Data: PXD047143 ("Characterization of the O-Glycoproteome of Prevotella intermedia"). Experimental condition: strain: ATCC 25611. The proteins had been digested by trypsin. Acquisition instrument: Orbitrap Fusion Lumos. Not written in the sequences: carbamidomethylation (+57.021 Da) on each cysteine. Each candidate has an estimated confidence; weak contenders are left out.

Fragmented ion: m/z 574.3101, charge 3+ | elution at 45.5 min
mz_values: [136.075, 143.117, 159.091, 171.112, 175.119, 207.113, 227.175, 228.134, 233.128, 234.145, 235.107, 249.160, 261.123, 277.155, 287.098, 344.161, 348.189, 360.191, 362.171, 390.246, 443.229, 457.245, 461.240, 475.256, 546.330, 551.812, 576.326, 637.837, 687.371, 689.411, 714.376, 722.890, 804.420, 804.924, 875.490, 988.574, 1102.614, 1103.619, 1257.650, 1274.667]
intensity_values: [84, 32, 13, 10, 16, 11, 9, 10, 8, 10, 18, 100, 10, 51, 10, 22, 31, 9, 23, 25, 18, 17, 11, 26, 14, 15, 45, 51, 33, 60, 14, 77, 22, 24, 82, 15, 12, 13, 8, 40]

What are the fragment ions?
175.12  y1 +R
390.25  y3 +SK
576.33  y4 +W
689.41  y5 +L
875.49  y6 +W
988.57  y7 +L
1102.61  y8 +N
551.81  y8++
1274.67  y10 +GD
637.84  y10++
687.37  y11++ +V
722.89  y12++ +A
804.42  y13++ +Y
277.16  b2 +IY
348.19  b3 +A
1257.65  y10-NH3
714.38  y12-NH3++
249.16  a2
143.12  internal AV-CO
171.11  internal AV
207.11  internal YA-CO
228.13  internal NL
235.11  internal YA
287.10  internal GDN
136.08  immonium Y
159.09  immonium W
804.92  y13++ isotope
1103.62  y8 isotope

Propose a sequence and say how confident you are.
IYAVGDNLWLWSKR, probability 0.99

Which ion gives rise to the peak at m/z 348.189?
Assignment for m/z 348.189: b3, i.e. the first 3 residues (IYA), charge 1+.

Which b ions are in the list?
b2 and b3.

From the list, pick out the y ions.
y1, y3, y4, y5, y6, y7, y8, y10, y11, y12 and y13.